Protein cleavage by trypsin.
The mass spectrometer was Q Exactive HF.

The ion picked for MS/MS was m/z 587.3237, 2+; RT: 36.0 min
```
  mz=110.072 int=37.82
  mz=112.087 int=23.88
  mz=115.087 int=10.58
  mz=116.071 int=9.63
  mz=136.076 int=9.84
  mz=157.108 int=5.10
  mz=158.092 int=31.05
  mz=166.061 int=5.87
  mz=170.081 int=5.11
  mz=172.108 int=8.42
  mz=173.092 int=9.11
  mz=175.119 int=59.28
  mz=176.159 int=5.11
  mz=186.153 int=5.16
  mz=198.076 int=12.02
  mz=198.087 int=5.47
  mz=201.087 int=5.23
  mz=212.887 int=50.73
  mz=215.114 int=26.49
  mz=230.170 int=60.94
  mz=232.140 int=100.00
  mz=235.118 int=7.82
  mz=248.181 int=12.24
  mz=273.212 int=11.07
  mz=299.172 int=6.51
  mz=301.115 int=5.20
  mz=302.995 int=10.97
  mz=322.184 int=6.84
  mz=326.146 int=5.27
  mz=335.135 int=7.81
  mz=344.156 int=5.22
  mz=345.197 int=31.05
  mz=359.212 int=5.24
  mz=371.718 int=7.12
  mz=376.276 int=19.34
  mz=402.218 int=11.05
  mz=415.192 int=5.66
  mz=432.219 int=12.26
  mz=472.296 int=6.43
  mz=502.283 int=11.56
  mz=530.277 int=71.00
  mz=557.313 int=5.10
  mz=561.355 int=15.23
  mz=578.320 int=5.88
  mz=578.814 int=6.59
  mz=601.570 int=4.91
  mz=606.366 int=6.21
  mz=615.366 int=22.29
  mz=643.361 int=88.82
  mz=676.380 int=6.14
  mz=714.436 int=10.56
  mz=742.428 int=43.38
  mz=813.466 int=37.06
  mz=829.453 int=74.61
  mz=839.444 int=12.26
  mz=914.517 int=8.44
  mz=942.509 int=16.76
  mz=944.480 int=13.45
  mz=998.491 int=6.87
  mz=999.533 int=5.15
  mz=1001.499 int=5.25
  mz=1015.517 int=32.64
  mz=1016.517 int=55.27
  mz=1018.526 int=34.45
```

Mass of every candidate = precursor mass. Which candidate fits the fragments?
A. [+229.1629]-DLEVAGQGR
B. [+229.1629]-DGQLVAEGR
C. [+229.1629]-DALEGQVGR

The answer is [+229.1629]-DGQLVAEGR, option B. Matched b and y ions by option: 6 for A, 12 for B and 6 for C.

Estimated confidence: firm
Fragment assignments: {"232.14": "y2", "643.36": "b4", "829.45": "y8", "530.28": "b3", "230.17": "intact tag", "175.12": "y1", "742.43": "b5", "813.47": "b6", "158.09": "y1-NH3", "345.20": "b1", "215.11": "y2-NH3", "112.09": "R-NH3 immonium", "615.37": "a4", "942.51": "b7", "432.22": "y4", "502.28": "a3", "402.22": "b2", "714.44": "a5", "173.09": "int(AE-CO)", "914.52": "a7", "578.81": "precursor-NH3++", "299.17": "int(GQL)", "578.32": "precursor-H2O++", "415.19": "y4-NH3", "201.09": "int(AE)", "344.16": "y3-NH3", "999.53": "b8", "157.11": "y1-H2O"}